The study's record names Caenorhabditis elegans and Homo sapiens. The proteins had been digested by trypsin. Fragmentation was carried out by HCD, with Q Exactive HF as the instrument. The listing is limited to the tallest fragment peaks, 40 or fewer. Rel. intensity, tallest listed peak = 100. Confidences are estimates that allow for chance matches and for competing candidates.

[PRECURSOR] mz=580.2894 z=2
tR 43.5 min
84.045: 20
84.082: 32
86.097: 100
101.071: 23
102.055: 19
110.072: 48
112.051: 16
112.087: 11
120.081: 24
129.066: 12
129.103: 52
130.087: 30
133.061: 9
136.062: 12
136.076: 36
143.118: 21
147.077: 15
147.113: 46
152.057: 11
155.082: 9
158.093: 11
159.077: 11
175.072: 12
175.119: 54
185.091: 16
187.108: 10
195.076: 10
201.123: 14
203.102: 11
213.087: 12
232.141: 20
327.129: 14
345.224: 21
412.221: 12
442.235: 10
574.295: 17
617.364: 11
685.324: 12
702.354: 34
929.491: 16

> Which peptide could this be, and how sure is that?
1. ETGGIQNDIGR | 99%

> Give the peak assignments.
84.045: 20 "imm. E-H2O"
84.082: 32 "n/a"
86.097: 100 "imm. L/I"
101.071: 23 "imm. Q"
102.055: 19 "a1"
110.072: 48 "n/a"
112.051: 16 "n/a"
112.087: 11 "imm. R-NH3"
120.081: 24 "n/a"
129.066: 12 "n/a"
129.103: 52 "n/a"
130.087: 30 "n/a"
133.061: 9 "n/a"
136.062: 12 "n/a"
136.076: 36 "n/a"
143.118: 21 "n/a"
147.077: 15 "n/a"
147.113: 46 "n/a"
152.057: 11 "n/a"
155.082: 9 "n/a"
158.093: 11 "y1-NH3"
159.077: 11 "internal-TG"
175.072: 12 "n/a"
175.119: 54 "y1"
185.091: 16 "n/a"
187.108: 10 "n/a"
195.076: 10 "n/a"
201.123: 14 "n/a"
203.102: 11 "a2"
213.087: 12 "b2-H2O"
232.141: 20 "y2"
327.129: 14 "b4-H2O"
345.224: 21 "y3"
412.221: 12 "n/a"
442.235: 10 "n/a"
574.295: 17 "y5"
617.364: 11 "n/a"
685.324: 12 "y6-NH3"
702.354: 34 "y6"
929.491: 16 "n/a"